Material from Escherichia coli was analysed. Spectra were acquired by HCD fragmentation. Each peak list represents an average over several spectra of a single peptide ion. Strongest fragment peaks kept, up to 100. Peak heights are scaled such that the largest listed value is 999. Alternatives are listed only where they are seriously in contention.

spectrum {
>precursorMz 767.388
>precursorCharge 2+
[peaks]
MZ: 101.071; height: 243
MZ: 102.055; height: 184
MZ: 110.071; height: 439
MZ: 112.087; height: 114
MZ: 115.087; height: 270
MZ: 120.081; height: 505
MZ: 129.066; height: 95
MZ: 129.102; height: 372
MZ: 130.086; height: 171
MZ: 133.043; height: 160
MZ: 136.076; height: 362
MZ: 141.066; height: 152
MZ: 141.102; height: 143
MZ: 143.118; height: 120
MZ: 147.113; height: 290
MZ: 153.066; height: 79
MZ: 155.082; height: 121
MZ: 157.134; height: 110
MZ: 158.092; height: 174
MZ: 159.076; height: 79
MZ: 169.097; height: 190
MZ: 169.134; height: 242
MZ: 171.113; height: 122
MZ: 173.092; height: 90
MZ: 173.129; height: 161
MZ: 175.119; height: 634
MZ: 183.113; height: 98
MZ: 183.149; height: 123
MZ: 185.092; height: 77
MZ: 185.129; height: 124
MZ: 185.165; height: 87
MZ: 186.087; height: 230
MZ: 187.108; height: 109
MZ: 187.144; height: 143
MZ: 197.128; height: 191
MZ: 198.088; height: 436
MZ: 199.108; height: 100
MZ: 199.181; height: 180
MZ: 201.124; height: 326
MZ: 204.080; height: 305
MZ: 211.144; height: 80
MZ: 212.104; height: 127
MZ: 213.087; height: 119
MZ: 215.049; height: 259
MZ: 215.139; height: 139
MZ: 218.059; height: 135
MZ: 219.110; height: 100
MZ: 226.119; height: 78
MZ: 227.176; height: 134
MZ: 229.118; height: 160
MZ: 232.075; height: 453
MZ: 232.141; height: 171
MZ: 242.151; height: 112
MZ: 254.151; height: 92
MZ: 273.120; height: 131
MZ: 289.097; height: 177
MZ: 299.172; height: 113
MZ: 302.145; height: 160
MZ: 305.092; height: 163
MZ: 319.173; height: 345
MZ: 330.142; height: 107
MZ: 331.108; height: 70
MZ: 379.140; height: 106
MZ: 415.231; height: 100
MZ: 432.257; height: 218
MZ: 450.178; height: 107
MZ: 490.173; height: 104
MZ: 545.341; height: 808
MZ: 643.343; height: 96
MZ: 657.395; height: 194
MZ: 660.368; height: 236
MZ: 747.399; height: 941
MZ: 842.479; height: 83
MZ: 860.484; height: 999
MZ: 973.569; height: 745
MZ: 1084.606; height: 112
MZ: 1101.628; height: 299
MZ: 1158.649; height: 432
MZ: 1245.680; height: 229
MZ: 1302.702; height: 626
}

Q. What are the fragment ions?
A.
175.119	y1 +R
232.141	y2 +G
319.173	y3 +S
432.257	y4 +L
545.341	y5 +L
660.368	y6 +D
747.399	y7 +S
860.484	y8 +L
973.569	y9 +L
1101.628	y10 +Q
1158.649	y11 +G
1245.680	y12 +S
1302.702	y13 +G
232.075	b2 +AC(cam)
289.097	b3 +G
158.092	y1-NH3
302.145	y3-NH3
415.231	y4-NH3
643.343	y6-NH3
842.479	y8-H2O
1084.606	y10-NH3
204.080	a2
173.129	int(LS-CO)
183.113	int(LS-H2O)
186.087	int(GQ)
199.181	int(LL-CO)
201.124	int(LS)
218.059	int(C(cam)G)
227.176	int(LL)
229.118	int(DL)
242.151	int(QL)
273.120	int(SGQ)
299.172	int(GQL)
305.092	int(C(cam)GS)
330.142	int(GSGQ)
101.071	immonium Q
112.087	immonium R-NH3
133.043	immonium C(cam)

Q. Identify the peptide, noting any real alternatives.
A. AC(cam)GSGQLLSDLLSGR (99%)